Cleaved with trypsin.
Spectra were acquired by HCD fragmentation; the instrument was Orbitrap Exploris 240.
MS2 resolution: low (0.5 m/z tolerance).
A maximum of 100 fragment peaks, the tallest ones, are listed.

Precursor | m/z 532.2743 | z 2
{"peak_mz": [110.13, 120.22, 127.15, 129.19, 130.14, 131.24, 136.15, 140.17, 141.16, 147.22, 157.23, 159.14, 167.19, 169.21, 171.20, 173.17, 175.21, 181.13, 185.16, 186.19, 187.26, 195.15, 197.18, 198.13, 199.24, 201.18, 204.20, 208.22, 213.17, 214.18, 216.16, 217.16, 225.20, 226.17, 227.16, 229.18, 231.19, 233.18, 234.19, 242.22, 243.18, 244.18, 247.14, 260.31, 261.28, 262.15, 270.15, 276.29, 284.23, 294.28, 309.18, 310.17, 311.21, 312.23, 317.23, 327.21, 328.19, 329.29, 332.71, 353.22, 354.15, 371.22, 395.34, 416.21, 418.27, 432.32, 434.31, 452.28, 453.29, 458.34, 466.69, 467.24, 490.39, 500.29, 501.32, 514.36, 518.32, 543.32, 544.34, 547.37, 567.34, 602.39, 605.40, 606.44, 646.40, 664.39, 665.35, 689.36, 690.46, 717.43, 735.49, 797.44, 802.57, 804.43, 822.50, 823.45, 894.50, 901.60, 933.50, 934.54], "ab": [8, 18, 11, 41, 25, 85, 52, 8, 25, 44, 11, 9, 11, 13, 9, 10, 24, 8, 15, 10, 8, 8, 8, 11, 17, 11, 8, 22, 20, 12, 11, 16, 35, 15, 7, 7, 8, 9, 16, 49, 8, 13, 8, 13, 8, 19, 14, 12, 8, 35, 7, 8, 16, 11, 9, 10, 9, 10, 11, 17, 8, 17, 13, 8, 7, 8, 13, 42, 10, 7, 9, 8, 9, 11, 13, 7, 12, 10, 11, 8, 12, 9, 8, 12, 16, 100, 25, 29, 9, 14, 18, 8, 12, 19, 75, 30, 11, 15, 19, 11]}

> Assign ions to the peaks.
[(147.22, "y1"), (294.28, "y2"), (395.34, "y3"), (452.28, "y4"), (567.34, "y5"), (284.23, "y5(2+)"), (664.39, "y6"), (332.71, "y6(2+)"), (735.49, "y7"), (822.50, "y8"), (242.22, "b2"), (329.29, "b3"), (129.19, "y1-18"), (276.29, "y2-18"), (434.31, "y4-18"), (646.40, "y6-18"), (717.43, "y7-18"), (804.43, "y8-18"), (933.50, "y9-17"), (225.20, "b2-17"), (311.21, "b3-18"), (120.22, "imm F"), (453.29, "y4 13C"), (665.35, "y6 13C"), (823.45, "y8 13C"), (934.54, "y9-17 13C")]

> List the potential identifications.
LQSAPDGTFK (prob. 99%)

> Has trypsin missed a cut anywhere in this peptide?
The peptide contains none.